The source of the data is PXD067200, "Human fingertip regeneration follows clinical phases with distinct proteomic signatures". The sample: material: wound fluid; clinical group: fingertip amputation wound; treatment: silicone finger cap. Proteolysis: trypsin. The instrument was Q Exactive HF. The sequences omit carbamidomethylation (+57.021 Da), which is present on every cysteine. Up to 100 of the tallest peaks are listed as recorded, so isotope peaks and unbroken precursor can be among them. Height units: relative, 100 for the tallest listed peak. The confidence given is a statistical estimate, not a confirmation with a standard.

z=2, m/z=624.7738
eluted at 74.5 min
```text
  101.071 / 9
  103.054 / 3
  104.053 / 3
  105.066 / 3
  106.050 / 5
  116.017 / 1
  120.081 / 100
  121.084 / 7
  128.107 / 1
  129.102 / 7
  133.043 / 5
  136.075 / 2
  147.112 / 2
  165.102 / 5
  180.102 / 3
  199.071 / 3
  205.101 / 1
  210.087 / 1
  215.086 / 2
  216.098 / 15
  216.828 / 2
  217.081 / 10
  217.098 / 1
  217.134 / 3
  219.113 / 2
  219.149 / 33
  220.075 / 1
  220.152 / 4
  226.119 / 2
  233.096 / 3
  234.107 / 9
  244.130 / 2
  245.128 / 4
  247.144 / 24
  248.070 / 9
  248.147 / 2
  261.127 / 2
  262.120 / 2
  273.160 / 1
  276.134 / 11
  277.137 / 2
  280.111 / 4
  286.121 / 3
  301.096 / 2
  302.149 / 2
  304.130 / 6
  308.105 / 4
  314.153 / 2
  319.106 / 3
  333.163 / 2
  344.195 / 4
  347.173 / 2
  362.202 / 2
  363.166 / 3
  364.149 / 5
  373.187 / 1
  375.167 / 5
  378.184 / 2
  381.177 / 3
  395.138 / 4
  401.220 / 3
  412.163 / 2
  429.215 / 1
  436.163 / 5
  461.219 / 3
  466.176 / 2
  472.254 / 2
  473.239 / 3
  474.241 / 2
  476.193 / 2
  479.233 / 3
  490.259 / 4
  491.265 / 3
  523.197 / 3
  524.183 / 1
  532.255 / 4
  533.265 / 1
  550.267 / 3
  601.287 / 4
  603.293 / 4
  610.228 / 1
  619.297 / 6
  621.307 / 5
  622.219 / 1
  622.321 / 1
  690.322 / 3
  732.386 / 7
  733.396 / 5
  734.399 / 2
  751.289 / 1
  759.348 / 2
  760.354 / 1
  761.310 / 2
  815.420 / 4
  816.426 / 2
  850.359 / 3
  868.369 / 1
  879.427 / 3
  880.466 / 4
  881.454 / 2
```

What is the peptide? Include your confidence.
FVMTAASCFQS [0.99]

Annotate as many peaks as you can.
ion	m/z
Q immonium	101.071
M immonium	104.053
y1	106.050
F immonium	120.081
F immonium 13C	121.084
C(cam) immonium	133.043
int(MT-CO)	205.101
int(MT-H2O)	215.086
y2-H2O	216.098
y2-NH3	217.081
y2-H2O 13C	217.098
a2	219.149
int(SC-CO)	220.075
a2 13C	220.152
int(TAA-H2O)	226.119
int(MT)	233.096
y2	234.107
int(TAA)	244.130
b2	247.144
int(SC)	248.070
b2 13C	248.147
int(FQ)	276.134
int(FQ) 13C	277.137
int(CF-CO)	280.111
int(MTA-H2O)	286.121
int(ASC-H2O)	301.096
int(MTA)	304.130
int(CF)	308.105
int(ASC)	319.106
y3-H2O	363.166
y3-NH3	364.149
int(MTAA)	375.167
b3	378.184
y3	381.177
int(SCF)	395.138
int(CFQ)	436.163
b4-H2O	461.219
int(ASCF)	466.176
b4	479.233
y4-H2O	523.197
y4-NH3	524.183
b5-H2O	532.255
b5	550.267
b6-H2O	603.293
y5-H2O	610.228
b6	621.307
b7-H2O	690.322
b8-H2O	850.359
b8	868.369

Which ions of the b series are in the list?
b2, b3, b4, b5, b6 and b8.